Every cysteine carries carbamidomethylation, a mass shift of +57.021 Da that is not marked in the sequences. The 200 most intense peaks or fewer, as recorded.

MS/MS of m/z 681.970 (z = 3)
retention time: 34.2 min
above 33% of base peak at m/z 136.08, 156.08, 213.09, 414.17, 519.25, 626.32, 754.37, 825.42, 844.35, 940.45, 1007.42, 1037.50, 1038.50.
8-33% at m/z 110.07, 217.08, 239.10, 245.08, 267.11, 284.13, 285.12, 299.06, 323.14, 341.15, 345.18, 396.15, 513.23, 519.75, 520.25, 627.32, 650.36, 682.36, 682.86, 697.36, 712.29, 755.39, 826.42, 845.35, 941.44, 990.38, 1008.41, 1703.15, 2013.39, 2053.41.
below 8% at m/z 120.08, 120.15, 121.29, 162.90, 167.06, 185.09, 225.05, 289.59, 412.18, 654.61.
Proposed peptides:
- DENNKENYPDAGALVEEH - good, 90%
Calculated monoisotopic mass: 2042.8817 Da | Matched intensity: 78% | Bond coverage: 12 of 17 | Order not fixed by the main ion series: D1-E2, N3-N7
Assigned peaks:
y1+: 156.08
y2+: 285.12
y3+: 414.17
y4+: 513.23
y5+: 626.32
y6+: 697.36
y7+: 754.37
y8+: 825.42
y9+: 940.45
y10+: 1037.50
y10++: 519.25
b2+: 245.08
b7+: 844.35
b8+: 1007.42
y2-H2O+: 267.11
y3-H2O+: 396.15
b6-H2O+: 712.29
b8-NH3+: 990.38
a2+: 217.08
int(PD-CO): 185.09
int(PD): 213.09
int(PDA): 284.13
int(PDAG): 341.15
int(PDAGA): 412.18
imm H: 110.07
imm Y: 136.08
y10++ 13C: 519.75
y10++ 13C2: 520.25
y5+ 13C: 627.32
y8+ 13C: 826.42
y10+ 13C: 1038.50

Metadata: The biological material was derived from Homo sapiens. Precursor fragmentation: HCD.